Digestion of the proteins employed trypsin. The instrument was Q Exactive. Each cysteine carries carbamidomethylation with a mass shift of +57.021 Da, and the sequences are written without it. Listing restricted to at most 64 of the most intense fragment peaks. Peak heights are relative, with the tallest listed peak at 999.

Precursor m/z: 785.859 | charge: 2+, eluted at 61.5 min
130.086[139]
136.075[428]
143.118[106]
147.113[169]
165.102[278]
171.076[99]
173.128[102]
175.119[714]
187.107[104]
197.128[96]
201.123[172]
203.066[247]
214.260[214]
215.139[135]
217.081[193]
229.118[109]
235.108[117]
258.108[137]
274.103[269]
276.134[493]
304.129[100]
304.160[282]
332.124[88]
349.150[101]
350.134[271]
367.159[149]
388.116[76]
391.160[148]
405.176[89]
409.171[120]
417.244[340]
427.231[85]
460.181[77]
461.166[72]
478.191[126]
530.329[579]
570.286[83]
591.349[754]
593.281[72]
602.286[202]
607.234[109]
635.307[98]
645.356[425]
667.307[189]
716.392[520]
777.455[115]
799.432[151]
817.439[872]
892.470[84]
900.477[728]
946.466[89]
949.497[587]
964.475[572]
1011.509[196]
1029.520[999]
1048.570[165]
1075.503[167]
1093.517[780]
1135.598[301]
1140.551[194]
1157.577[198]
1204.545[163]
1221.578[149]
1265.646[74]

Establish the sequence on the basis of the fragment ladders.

The 2+ precursor at m/z 785.859 corresponds to a neutral mass of 1569.703 Da.

From a start of water plus a proton (19.018), the y ions read from the C-terminal end:
y1 175.119: +156.101 = R
y2 304.160: +129.041 = E
y3 417.244: +113.084 = L/I
y4 530.329: +113.085 = L/I
y5 645.356: +115.027 = D
y6 716.392: +71.036 = A
y7 817.439: +101.047 = T
y8 964.475: +147.036 = M(+15.99)
y9 1093.517: +129.042 = E
y10 1221.578: +128.061 = Q
Delta (MH+ - last y): 349.13 = a mass that would fit W + Y

b ladder from the N-terminus, baseline proton = 1.007:
b2 203.066: +202.059 = a mass that would fit A + M, or D + S
b3 350.134: +147.068 = F
b4 478.191: +128.057 = Q
b5 607.234: +129.043 = E

So far the sequence reads (202.059 Da)FQEM[+15.9949]TADLLER, with masses in place of the unread parts. Each L may be isoleucine.

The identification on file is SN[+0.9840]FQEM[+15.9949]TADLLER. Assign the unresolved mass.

- SN[+0.9840]: calculated 202.059, observed 202.059
Peptide mass: 1569.698 Da (calculated).

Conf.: 0.98
Peak annotations: y9-CH4SO at 1029.520, y7 at 817.439, y9 at 1093.517, y8-CH4SO at 900.477, y1 at 175.119, y4 at 530.329, y8 at 964.475, y6 at 716.392, internal FQ at 276.134, y5 at 645.356, y3 at 417.244, y2 at 304.160, b3 at 350.134, b2 at 203.066, y10-H2O 2+ at 602.286, y10-CH4SO at 1157.577, internal DL-CO at 201.123, y9-H2O at 1075.503, y10-NH3 at 1204.545, y7-H2O at 799.432, y10 at 1221.578, internal N[+0.9840]FQ at 391.160, internal QE at 258.108, b4 at 478.191, internal DL at 229.118, b5 at 607.234, y8-H2O at 946.466, internal FQE at 405.176, b3-H2O at 332.124, b4-H2O at 460.181, b4-NH3 at 461.166